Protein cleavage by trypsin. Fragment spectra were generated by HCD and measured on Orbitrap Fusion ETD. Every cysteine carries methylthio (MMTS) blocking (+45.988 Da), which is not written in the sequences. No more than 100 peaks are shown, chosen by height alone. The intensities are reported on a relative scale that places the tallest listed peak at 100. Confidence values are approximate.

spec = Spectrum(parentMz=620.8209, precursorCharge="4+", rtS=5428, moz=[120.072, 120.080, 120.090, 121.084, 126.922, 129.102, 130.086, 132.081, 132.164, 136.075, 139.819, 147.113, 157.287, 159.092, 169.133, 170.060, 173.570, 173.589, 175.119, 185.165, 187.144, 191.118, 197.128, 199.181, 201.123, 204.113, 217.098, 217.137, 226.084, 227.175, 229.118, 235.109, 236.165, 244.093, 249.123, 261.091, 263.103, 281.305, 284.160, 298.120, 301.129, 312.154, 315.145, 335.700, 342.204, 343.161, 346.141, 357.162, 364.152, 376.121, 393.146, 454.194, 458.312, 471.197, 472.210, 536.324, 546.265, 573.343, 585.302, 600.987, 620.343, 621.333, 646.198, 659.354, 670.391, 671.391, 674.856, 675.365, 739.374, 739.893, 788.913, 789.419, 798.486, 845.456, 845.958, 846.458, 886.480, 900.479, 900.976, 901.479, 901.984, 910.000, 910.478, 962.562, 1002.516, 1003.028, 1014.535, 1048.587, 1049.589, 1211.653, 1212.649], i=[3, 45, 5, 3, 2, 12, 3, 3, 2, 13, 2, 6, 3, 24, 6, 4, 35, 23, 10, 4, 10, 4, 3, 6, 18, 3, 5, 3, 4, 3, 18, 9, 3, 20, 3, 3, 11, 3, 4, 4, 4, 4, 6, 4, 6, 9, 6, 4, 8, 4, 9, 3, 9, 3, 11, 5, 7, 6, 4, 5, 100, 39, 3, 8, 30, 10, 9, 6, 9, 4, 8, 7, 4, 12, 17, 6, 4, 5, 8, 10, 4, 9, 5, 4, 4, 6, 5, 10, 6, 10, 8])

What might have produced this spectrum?
FDTLWQLVEHYSYKPDGLLR - high

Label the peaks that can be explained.
y1: 175.119
y4: 458.312
y5: 573.343
y6: 670.391
y6++: 335.700
y7: 798.486
y9: 1048.587
y10: 1211.653
y11++: 674.856
y12++: 739.374
y13++: 788.913
y14++: 845.456
y16++: 1002.516
b2: 263.103
b3: 364.152
y15-H2O++: 900.479
y15-NH3++: 900.976
b3-H2O: 346.141
a2: 235.109
internal LL-CO: 199.181
internal VE-CO: 201.123
internal LL: 227.175
internal VE: 229.118
internal HY: 301.129
internal WQ: 315.145
internal LVE: 342.204
F immonium: 120.080
Y immonium: 136.075
W immonium: 159.092
F immonium isotope: 121.084
y6 isotope: 671.391
y13++ isotope: 789.419
y14++ isotope: 845.958
y14++ 2nd isotope: 846.458
y15-NH3++ isotope: 901.479
y15-NH3++ 2nd isotope: 901.984
y9 isotope: 1049.589
y10 isotope: 1212.649

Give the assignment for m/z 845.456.
That's y14++ at m/z 845.456, in other words the last 14 residues (LVEHYSYKPDGLLR), charge 2+.